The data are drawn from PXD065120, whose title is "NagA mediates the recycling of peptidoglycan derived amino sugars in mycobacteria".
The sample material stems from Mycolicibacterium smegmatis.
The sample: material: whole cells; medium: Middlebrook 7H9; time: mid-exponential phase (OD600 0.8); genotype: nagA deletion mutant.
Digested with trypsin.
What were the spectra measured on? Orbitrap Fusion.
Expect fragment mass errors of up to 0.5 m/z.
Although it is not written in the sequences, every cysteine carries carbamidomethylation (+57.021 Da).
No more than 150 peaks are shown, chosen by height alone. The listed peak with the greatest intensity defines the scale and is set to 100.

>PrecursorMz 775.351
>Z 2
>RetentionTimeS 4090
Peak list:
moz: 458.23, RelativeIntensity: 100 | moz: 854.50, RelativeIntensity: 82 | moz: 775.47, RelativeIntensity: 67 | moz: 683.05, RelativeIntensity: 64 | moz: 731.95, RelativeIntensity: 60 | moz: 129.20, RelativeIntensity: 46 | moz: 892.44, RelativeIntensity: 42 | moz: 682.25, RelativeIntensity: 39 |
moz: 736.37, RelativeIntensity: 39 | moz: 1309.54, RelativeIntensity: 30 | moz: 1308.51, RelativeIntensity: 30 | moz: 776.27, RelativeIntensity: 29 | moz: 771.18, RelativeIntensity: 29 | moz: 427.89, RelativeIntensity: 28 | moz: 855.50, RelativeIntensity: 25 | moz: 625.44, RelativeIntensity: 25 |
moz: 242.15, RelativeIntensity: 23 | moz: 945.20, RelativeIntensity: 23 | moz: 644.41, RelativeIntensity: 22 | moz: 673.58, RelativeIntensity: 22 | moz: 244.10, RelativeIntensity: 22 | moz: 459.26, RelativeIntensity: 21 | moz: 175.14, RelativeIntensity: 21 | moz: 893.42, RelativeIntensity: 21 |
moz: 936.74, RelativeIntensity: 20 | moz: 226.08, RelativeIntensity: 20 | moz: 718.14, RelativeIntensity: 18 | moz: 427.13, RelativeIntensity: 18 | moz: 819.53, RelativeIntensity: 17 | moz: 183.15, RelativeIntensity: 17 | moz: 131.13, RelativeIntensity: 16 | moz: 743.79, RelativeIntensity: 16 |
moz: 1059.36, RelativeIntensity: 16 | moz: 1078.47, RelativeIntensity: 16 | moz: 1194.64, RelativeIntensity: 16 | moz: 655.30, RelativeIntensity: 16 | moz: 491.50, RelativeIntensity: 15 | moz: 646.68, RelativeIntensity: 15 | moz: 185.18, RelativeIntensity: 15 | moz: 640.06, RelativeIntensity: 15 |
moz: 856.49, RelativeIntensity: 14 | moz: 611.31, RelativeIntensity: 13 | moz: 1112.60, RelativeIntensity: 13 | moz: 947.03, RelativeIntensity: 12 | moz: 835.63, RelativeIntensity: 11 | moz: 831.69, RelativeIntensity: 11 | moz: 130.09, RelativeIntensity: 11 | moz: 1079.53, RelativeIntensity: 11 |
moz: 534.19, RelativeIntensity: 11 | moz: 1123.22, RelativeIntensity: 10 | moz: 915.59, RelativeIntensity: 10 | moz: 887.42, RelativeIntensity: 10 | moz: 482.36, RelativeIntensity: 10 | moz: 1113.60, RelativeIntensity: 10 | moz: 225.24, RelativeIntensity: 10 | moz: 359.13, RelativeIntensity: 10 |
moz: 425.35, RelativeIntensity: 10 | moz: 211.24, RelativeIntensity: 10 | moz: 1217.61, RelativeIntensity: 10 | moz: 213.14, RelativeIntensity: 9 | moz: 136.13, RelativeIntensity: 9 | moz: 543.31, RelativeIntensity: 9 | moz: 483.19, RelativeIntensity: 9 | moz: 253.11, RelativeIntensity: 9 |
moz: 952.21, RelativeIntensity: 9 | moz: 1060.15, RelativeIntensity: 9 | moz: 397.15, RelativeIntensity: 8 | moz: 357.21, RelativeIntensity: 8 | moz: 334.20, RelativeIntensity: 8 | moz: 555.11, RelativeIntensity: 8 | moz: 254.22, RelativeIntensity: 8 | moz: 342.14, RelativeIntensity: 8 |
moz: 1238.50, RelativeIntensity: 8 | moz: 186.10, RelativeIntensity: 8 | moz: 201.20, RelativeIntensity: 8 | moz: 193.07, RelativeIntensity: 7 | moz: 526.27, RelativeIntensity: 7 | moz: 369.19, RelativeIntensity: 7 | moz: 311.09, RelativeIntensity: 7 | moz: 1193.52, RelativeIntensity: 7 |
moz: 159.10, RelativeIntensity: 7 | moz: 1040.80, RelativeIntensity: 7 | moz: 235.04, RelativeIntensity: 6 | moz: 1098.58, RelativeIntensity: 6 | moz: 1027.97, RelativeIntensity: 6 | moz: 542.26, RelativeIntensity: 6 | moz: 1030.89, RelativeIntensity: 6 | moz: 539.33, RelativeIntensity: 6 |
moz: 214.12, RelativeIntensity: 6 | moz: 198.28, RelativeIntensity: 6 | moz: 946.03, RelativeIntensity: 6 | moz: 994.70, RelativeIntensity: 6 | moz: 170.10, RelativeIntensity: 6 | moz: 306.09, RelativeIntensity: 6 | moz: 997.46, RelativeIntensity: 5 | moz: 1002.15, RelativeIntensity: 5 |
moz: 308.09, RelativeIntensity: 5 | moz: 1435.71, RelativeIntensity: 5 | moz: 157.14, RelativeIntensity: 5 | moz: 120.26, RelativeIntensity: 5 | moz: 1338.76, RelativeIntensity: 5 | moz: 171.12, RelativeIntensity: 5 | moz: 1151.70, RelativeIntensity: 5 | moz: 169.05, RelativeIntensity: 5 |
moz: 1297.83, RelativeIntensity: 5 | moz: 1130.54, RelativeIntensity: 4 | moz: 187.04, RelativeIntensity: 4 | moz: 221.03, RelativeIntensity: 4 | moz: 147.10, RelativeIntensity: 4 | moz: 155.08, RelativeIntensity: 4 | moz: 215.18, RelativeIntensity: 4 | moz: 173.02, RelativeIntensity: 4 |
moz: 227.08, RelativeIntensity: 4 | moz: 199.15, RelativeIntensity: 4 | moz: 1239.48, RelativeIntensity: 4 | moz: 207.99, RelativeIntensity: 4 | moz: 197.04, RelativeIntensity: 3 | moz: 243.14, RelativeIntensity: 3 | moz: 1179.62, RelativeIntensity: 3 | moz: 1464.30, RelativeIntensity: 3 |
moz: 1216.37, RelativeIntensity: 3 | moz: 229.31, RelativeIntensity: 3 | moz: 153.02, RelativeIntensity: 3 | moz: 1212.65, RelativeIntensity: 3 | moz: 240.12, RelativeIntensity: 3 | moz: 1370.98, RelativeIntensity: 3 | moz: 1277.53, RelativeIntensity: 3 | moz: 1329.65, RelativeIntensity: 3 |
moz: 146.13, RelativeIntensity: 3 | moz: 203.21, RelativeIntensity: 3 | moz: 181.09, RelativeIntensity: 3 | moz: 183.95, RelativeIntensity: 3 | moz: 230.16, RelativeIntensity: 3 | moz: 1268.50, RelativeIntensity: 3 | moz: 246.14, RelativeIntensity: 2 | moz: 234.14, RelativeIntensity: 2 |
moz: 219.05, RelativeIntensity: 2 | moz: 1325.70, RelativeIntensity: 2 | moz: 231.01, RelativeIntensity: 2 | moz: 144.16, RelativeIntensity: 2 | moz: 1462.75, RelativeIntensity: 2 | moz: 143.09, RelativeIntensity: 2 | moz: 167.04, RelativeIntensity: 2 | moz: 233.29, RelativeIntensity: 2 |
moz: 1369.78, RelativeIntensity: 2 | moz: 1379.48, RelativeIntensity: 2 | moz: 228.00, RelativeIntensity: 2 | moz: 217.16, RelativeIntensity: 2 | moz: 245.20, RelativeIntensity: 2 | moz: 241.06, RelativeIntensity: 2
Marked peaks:
175.14: y1
306.09: y2
534.19: y4
736.37: y6
892.44: y8
1078.47: y9
1193.52: y10
1308.51: y11
242.15: b2
357.21: b3
157.14: y1-H2O
225.24: b2-NH3
159.10: imm. W
893.42: y8 13C
1079.53: y9 13C
1309.54: y11 13C
Rank 1: IQDDWGVSDEVMR [very likely]
Chemical formula: C65H100N18O24S
Explained intensity: 16%
Source protein: Aspartyl/glutamyl-tRNA(Asn/Gln) amidotransferase subunit B (gatB, A0QUX1)
Residues: 332-344
Taxon: Mycolicibacterium smegmatis